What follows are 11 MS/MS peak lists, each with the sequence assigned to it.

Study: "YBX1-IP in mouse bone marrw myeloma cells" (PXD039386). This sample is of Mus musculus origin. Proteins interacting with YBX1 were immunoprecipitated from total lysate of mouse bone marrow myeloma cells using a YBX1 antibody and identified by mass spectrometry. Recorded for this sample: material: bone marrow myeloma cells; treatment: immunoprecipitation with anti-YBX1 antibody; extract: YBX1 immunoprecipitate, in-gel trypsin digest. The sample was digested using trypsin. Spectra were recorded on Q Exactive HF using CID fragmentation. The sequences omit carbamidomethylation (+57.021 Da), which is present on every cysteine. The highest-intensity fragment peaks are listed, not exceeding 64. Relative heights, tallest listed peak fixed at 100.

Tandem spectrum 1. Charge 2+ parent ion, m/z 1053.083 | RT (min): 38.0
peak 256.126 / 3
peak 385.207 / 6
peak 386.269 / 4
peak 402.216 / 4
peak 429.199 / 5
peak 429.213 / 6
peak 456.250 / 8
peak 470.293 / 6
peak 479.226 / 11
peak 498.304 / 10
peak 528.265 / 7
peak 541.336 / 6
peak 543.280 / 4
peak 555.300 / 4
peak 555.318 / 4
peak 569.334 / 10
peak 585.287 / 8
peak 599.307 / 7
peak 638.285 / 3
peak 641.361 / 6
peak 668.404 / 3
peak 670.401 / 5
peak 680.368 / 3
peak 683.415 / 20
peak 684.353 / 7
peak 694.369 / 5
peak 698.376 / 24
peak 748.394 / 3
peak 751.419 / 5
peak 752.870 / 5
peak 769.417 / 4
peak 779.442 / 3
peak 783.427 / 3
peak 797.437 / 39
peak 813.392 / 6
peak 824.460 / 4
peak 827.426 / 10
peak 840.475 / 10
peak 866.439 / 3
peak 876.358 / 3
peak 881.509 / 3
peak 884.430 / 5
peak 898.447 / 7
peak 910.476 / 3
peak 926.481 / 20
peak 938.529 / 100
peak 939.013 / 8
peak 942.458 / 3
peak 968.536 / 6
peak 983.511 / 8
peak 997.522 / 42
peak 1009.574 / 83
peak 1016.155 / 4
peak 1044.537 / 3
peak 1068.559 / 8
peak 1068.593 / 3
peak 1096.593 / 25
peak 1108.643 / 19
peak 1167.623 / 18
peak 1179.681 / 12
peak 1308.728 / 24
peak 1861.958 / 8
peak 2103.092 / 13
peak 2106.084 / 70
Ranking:
- GVIDLAEVEAVAPGTPTIGAPK (0.90)
Protein: Myotubularin-related protein 5 (Sbf1, Q6ZPE2)
Annotated peaks: 385.21 b4 | 429.20 int DLAE | 541.34 a6 | 569.33 b6 | 680.37 b7-H2O | 683.42 y7 | 698.38 b7 | 779.44 b8-H2O | 797.44 b8 | 824.46 y9-NH3 | 926.48 b9 | 938.53 y10 | 997.52 b10 | 1009.57 y11 | 1068.59 a11 | 1096.59 b11 | 1108.64 y12 | 1167.62 b12 | 1179.68 y13 | 1308.73 y14 | 1861.96 b20

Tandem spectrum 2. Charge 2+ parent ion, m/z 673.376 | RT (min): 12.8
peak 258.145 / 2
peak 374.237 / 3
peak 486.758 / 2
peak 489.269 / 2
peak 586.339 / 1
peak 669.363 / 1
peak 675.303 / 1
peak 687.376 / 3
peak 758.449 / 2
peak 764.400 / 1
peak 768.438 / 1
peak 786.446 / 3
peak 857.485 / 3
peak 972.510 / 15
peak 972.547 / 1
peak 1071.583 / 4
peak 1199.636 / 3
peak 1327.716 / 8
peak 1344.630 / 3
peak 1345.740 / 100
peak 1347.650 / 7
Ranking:
- RLSAGTTVADVQK (0.99)
Protein: Pleckstrin homology-like domain family B member 2 (Phldb2, Q8K1N2)
Annotated peaks: 258.15 y2-NH3 | 374.24 y3 | 486.76 b10^2+ | 489.27 y4 | 586.34 b6 | 669.36 b7-H2O | 687.38 b7 | 758.45 a8 | 768.44 b8-H2O | 786.45 b8 | 857.49 b9 | 972.51 b10 | 1071.58 b11 | 1199.64 b12 | 1345.74 prec

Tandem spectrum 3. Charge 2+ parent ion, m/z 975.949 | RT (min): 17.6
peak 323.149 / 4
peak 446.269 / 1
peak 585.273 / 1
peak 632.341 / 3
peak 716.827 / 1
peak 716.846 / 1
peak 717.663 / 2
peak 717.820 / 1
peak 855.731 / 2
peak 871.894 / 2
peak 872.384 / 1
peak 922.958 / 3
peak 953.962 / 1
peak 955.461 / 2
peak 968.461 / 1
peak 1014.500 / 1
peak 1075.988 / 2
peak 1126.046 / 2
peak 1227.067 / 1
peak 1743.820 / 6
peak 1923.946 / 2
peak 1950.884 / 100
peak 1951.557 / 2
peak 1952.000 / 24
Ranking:
- AHNPCTESVCYSVAVTR (0.90)
Protein: Signal-induced proliferation-associated 1-like protein 1 (Sipa1l1, Q8C0T5)
Annotated peaks: 323.15 b3 | 446.27 y4 | 871.89 y15^2+ | 955.46 y8 | 1950.88 prec

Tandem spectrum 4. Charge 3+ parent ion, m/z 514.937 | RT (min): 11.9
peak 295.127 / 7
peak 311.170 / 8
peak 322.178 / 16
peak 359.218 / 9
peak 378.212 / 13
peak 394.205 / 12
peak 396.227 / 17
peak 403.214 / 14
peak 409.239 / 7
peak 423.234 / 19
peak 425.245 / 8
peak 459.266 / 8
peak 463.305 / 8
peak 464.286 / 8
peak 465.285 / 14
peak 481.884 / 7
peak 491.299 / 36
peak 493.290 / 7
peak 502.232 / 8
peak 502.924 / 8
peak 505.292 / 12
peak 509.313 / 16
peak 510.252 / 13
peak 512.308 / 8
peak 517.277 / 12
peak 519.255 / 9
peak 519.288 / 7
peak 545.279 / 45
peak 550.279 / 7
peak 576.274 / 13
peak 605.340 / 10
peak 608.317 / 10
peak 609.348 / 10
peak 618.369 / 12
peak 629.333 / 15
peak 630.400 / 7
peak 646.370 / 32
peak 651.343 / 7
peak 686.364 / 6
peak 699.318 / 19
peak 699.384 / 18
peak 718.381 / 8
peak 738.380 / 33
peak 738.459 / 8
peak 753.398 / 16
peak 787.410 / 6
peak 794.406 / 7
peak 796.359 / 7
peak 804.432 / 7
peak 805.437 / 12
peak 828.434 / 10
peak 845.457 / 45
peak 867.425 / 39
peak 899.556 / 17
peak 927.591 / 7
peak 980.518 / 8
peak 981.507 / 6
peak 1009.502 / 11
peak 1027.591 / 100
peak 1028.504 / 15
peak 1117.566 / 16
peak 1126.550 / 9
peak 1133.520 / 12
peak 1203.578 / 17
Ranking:
- EAKPHLESYNAGVK (0.90)
Protein: Prolyl 3-hydroxylase 2 (P3h2, Q8CG71)
Annotated peaks: 311.17 b3-H2O | 394.21 b7-H2O^2+ | 403.21 b7^2+ | 519.26 b9-H2O^2+ | 545.28 b5-H2O | 550.28 y10-H2O^2+ | 576.27 b10-H2O^2+ | 651.34 y6 | 738.38 y7 | 787.41 b7-H2O | 867.43 y8 | 980.52 y9 | 1117.57 y10

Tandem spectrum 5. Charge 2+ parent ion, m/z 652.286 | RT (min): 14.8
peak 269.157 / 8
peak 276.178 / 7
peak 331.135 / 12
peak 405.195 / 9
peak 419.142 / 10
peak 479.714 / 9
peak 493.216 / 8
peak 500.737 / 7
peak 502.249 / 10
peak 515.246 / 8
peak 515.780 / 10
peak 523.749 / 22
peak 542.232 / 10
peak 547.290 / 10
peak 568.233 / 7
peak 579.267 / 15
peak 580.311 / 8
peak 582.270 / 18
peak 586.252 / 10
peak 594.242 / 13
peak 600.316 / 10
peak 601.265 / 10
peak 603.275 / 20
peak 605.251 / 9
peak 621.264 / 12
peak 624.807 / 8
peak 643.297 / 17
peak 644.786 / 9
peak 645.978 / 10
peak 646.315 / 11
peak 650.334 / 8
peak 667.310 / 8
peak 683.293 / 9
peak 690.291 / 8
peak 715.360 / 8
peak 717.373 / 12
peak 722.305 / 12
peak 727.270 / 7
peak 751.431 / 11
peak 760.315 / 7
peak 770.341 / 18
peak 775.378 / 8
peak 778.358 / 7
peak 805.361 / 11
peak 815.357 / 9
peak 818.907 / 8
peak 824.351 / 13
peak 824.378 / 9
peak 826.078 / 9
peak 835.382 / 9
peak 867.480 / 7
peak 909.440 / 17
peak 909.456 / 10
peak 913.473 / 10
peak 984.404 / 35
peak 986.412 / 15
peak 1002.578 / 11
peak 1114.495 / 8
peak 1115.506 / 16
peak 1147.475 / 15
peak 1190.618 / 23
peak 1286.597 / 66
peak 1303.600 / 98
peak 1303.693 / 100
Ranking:
- VGYCNQFCQK (0.90)
Protein: Ubiquitin carboxyl-terminal hydrolase 19 (Usp19, Q3UJD6)
Annotated peaks: 582.27 y4 | 594.24 b5 | 722.31 b6 | 824.38 y6 | 984.40 y7 | 1147.48 y8

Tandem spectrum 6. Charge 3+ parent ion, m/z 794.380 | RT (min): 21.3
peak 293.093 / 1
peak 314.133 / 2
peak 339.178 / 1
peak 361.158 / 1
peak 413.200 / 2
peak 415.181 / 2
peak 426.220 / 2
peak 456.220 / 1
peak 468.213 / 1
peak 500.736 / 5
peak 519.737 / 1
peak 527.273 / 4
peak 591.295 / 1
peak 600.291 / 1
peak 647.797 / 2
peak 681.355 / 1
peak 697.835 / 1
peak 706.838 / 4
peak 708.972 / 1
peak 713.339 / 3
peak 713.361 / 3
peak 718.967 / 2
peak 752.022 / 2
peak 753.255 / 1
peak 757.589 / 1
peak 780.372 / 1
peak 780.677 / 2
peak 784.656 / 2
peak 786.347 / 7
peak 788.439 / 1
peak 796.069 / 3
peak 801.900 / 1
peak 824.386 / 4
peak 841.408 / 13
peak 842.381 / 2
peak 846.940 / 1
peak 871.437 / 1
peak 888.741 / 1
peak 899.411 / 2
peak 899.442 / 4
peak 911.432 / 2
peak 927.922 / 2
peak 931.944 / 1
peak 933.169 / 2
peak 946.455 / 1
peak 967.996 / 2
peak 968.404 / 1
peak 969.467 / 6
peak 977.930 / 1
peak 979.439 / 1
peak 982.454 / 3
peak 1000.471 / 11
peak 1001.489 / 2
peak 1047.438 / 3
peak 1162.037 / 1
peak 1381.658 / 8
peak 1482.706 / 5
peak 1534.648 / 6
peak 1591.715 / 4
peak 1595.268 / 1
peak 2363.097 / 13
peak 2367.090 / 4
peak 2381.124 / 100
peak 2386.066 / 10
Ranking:
- RPSDENSITPSEVQQWTNHR (0.90)
Protein: Liprin-beta-1 (Ppfibp1, Q8C8U0)
Annotated peaks: 314.13 int PSE | 413.20 int PSEV | 415.18 int TPSE | 426.22 y3 | 456.22 b4 | 500.74 b9^2+ | 527.27 y4 | 697.84 b13-H2O^2+ | 706.84 b13^2+ | 713.34 y5 | 786.35 b7 | 824.39 y6-NH3 | 841.41 y6 | 899.41 b8 | 927.92 b16^2+ | 969.47 y7 | 982.45 b9-H2O | 1000.47 b9 | 1381.66 y11 | 1482.71 y12 | 2381.12 prec

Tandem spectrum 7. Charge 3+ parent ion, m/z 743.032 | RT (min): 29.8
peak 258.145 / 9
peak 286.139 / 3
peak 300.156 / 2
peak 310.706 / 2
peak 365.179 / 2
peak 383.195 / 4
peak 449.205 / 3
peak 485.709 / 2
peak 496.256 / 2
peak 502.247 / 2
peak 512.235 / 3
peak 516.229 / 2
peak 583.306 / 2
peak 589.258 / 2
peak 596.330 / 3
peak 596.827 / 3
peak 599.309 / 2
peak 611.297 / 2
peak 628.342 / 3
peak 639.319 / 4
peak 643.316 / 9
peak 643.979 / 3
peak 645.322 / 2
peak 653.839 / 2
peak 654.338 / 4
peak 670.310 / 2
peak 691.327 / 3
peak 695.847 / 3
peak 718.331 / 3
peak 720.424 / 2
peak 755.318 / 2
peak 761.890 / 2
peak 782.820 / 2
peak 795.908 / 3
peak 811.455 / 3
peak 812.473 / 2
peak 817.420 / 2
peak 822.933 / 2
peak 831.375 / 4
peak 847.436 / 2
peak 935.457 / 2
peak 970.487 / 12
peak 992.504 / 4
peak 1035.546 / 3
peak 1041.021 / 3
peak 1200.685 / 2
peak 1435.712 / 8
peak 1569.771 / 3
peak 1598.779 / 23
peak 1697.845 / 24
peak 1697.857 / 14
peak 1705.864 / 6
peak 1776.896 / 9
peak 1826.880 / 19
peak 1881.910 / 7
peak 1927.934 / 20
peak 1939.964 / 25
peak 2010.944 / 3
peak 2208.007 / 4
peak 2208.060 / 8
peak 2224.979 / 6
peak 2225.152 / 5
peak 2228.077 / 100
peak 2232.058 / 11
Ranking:
- EGITEVYEDGVSHHLCLLR (0.99)
Protein: Myosin light chain kinase, smooth muscle (Mylk, Q6PDN3)
Annotated peaks: 300.16 b3 | 383.20 b4-H2O | 512.24 b5-H2O | 596.33 y10^2+ | 596.83 y10^2+ iso1 | 611.30 b6-H2O | 643.32 y16^3+ | 645.32 y11-NH3^2+ | 653.84 y11^2+ | 811.46 y6 | 1035.55 y8 | 1041.02 y18-NH3^2+ | 1435.71 y12 | 1598.78 y13 | 1697.85 y14 | 1826.88 y15 | 1927.93 y16

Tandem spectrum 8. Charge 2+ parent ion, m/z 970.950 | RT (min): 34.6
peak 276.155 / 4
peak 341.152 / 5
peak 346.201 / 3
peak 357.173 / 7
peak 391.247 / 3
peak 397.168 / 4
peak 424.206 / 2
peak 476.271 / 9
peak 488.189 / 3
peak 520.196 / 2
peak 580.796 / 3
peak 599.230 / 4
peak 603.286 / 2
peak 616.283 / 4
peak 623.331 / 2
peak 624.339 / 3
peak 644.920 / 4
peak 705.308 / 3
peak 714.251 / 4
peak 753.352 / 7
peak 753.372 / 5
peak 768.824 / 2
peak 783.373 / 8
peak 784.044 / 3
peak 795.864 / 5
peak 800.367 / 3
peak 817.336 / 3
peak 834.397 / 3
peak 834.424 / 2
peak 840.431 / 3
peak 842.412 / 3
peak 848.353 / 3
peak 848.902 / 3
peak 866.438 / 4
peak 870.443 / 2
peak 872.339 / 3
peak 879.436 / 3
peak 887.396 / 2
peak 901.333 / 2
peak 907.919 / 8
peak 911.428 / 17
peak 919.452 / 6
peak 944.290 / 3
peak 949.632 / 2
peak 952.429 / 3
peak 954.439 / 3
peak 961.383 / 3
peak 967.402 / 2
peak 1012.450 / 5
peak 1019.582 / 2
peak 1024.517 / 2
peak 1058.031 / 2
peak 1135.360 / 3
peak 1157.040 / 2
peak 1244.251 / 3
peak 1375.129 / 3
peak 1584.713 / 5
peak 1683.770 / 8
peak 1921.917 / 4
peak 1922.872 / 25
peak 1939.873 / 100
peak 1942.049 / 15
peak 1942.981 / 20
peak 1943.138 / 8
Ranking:
- QEVGSDDWIQCFSIEK (0.99)
Protein: Obscurin-like protein 1 (Obsl1, D3YYU8)
Annotated peaks: 276.16 y2 | 357.17 b3 | 397.17 b4-NH3 | 476.27 y4 | 599.23 b6-NH3 | 623.33 y5 | 714.25 b7-NH3 | 783.37 y6 | 911.43 y7 | 1012.45 b9-H2O | 1024.52 y8 | 1584.71 y13 | 1683.77 y14

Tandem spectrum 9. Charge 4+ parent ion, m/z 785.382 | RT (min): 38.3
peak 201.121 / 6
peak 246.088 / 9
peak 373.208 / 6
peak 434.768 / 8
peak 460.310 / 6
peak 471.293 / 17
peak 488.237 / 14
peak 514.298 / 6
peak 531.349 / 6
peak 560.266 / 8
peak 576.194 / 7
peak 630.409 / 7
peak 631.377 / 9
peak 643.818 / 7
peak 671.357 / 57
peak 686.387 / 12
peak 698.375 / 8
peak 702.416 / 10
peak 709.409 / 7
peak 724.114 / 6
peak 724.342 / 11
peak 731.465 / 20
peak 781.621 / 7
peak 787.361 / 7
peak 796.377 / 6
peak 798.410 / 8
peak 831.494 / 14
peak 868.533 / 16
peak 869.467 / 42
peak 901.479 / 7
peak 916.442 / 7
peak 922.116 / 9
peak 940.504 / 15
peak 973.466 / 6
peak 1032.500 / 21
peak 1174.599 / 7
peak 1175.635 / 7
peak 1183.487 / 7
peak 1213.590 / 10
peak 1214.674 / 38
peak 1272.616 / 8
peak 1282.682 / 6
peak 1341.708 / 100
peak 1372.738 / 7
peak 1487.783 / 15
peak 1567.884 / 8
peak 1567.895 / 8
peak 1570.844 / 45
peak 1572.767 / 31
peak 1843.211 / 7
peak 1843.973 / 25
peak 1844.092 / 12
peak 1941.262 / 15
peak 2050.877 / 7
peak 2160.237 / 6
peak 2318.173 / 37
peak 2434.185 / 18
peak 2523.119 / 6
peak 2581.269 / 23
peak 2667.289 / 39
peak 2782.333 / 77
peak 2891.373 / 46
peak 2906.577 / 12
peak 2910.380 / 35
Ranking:
- DLQDSFDCGEKPLFDSTTDVHTVASLLK (0.90)
Protein: Rho GTPase-activating protein 22 (Arhgap22, Q8BL80)
Annotated peaks: 201.12 a2 | 434.77 y8^2+ | 460.31 y4 | 531.35 y5 | 630.41 y6 | 686.39 y13^2+ | 731.47 y7 | 868.53 y8 | 1843.97 y17 | 2318.17 y21 | 2667.29 y24 | 2782.33 y25 | 2910.38 y26

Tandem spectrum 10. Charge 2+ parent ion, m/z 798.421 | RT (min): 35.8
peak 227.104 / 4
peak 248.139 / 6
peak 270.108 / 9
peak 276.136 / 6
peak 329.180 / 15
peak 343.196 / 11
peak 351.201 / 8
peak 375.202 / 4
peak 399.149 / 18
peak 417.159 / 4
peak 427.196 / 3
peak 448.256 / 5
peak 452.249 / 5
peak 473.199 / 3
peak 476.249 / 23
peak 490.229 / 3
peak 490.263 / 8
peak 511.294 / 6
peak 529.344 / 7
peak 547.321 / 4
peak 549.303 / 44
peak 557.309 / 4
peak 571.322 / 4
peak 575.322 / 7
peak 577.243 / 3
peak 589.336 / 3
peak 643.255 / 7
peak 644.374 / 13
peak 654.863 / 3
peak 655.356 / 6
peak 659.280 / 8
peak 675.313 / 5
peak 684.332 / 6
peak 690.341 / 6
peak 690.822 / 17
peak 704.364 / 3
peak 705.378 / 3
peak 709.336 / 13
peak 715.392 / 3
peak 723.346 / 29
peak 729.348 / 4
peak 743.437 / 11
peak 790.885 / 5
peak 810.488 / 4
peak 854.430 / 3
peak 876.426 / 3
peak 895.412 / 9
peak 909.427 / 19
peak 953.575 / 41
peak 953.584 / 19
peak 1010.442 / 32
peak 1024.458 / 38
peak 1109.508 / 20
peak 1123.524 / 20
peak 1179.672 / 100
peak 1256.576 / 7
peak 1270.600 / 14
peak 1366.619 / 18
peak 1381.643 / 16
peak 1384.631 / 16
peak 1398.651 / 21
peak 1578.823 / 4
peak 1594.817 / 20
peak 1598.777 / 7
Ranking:
- DATEPEPLVDQLIR (0.99)
Protein: F-box/WD repeat-containing protein 8 (Fbxw8, Q8BIA4)
Annotated peaks: 270.11 b3-H2O | 399.15 b4-H2O | 417.16 b4 | 529.34 y4 | 643.26 b6 | 644.37 y5 | 654.86 y11^2+ | 705.38 y12^2+ | 743.44 y6 | 953.58 y8 | 1179.67 y10

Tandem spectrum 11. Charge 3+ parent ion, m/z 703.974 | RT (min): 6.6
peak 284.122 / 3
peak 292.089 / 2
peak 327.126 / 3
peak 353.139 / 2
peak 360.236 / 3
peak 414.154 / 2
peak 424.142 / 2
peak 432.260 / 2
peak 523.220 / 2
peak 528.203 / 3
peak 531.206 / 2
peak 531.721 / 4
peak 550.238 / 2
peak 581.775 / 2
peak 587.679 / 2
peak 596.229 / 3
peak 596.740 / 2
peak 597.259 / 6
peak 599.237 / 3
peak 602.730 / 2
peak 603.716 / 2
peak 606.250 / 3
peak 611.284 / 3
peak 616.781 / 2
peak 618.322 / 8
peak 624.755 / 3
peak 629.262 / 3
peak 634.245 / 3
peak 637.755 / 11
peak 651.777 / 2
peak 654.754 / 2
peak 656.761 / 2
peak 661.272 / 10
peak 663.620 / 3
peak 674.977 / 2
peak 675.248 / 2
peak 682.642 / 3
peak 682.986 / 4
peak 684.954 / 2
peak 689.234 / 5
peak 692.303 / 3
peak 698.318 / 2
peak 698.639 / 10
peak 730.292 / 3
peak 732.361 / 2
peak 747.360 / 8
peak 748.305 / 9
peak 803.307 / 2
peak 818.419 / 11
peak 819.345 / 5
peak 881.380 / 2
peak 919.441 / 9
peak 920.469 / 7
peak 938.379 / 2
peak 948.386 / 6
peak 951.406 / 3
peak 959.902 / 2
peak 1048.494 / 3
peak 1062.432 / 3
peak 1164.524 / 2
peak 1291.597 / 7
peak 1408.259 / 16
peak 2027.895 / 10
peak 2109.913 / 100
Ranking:
- RM(ox)QNDSAENETAEGEEKR (0.99)
Protein: Caldesmon 1 (Cald1, E9QA15)
Annotated peaks: 432.26 y3 | 531.72 b9^2+ | 581.78 y10^2+ | 596.23 b10^2+ | 618.32 y5 | 637.76 b11-H2O^2+ | 661.27 b5 | 682.64 prec-CH4SO^3+ | 730.29 b6-H2O | 747.36 y6 | 748.31 b6 | 819.35 b7 | 919.44 y8 | 948.39 b8 | 959.90 b17-NH3^2+ | 1048.49 y9 | 1062.43 b9 | 1291.60 y11 | 2109.91 prec